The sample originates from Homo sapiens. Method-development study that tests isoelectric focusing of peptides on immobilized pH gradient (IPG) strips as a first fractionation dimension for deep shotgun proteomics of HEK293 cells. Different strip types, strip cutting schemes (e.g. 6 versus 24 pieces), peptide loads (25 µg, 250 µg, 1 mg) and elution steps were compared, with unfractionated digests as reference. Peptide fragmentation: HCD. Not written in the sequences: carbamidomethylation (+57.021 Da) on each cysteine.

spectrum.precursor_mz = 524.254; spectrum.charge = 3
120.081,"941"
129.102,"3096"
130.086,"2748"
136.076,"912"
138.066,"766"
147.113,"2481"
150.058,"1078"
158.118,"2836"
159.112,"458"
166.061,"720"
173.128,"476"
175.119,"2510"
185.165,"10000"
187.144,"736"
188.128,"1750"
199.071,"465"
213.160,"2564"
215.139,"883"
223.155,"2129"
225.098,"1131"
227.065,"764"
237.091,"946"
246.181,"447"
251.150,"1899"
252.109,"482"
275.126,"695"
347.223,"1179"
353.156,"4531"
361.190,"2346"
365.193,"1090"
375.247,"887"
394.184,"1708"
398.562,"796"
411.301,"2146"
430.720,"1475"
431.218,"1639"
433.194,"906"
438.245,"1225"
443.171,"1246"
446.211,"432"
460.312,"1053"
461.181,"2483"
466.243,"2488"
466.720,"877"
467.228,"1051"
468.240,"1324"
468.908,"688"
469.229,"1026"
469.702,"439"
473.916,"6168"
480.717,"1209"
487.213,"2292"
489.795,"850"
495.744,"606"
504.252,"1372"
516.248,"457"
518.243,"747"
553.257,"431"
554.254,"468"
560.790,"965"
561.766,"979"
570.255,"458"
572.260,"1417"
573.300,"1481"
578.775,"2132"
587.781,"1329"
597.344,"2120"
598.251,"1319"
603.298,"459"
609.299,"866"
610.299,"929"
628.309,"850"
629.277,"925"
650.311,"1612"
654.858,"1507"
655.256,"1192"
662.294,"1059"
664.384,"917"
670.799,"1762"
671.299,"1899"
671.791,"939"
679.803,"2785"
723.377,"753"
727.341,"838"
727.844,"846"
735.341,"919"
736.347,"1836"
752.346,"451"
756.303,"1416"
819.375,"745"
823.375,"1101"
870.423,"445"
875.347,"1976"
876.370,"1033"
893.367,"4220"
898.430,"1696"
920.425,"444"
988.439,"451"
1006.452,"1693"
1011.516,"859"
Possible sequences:
1. VLTNHIHTGHHSSM: very high, 99%
Intensity explained: 35%; Cleavages seen: 11 of 13; Residues the ladder does not order: G9-H10, H11-S12
Ions assigned: 150.058 y1, 237.091 y2, 461.181 y4, 655.256 y6, 756.303 y7, 893.367 y8, 1006.452 y9, 572.260 y10++, 629.277 y11++, 679.803 y12++, 736.347 y13++, 213.160 b2, 443.171 y4-H2O, 875.347 y8-H2O, 988.439 y9-H2O, 670.799 y12-H2O++, 671.299 y12-NH3++, 727.341 y13-H2O++, 185.165 a2, 353.156 TNH internal, 365.193 NHI internal, 433.194 HTGH internal, 466.243 LTNH internal, 727.844 y13-H2O++ iso1